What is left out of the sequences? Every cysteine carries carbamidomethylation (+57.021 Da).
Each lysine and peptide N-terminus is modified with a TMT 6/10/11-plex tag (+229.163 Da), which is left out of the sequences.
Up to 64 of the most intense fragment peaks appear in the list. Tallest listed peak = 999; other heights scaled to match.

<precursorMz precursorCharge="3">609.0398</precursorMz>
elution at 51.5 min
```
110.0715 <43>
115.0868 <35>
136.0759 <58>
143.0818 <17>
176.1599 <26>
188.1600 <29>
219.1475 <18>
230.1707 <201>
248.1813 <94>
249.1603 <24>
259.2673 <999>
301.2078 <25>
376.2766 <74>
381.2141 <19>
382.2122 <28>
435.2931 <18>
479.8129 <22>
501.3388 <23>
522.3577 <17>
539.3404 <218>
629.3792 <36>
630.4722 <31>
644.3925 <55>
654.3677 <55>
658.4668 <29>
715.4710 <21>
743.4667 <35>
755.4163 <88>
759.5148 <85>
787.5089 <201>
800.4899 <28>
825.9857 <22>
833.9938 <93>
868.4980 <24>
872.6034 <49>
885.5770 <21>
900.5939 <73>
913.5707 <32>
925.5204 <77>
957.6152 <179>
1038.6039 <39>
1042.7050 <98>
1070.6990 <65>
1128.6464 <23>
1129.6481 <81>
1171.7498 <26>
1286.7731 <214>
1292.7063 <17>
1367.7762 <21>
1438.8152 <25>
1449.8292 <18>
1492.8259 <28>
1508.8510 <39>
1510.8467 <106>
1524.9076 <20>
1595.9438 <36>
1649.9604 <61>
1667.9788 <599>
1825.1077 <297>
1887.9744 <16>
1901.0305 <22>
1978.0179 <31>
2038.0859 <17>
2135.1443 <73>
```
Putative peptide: AKELGLTDYK (high)
Formula: C75[13C]12H144N15[15N]3O23
Calculated mass: 1824.0965 Da
Explained intensity: 43%
Cleavages seen: 9 of 9
Protein's organism: Bacillus subtilis
Measured neutral mass: 1824.098 Da
Identified fragments:
ion	m/z
Y immonium	136.0759
cleaved tag	230.1707
b1	301.2078
y1	376.2766
y2	539.3404
a2	630.4722
y3	654.3677
b2	658.4668
y4	755.4163
a3	759.5148
b3	787.5089
y5	868.4980
a4	872.6034
b4	900.5939
y6	925.5204
b5	957.6152
y7	1038.6039
a6	1042.7050
b6	1070.6990
b7	1171.7498
b8	1286.7731
b9	1449.8292
y9	1524.9076
parent	1825.1077

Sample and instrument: Sample organism: Bacillus subtilis PY79. Conditions of this sample: strain: PY79; material: mature spores; extract: high pH reversed-phase peptide fraction; fraction: 5. Digest: trypsin. Tandem mass spectra were obtained on Orbitrap Fusion.